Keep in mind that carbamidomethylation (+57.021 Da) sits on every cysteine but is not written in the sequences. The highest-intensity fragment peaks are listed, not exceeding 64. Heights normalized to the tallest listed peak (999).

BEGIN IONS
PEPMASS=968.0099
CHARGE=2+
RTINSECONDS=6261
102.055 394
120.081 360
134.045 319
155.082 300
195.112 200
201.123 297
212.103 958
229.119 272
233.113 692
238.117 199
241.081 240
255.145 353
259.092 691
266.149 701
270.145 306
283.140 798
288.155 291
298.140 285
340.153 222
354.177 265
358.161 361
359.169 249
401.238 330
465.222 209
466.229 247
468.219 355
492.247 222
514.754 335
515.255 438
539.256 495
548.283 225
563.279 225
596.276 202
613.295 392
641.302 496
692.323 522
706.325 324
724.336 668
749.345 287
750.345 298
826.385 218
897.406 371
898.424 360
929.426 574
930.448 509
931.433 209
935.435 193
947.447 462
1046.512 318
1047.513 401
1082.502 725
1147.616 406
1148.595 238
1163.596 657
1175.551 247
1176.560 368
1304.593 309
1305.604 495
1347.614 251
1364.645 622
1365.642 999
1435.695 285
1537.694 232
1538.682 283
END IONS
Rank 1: SSLLVASNPAFASDVELSK (prob. 90%)
Modifications: none; Calculated monoisotopic mass: 1933.9997 Da; Mass error: +2.9 ppm; Share of listed intensity explained: 17%; Neutral mass: 1934.005 Da
Explained peaks:
102.055: immonium E
120.081: immonium F
270.145: b3-18
288.155: b3
401.238: b4
1163.596: y11
1364.645: y13
1365.642: y13 13C
1435.695: y14

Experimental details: Proteolytic enzyme: trypsin. The technique used to fragment the peptides was HCD.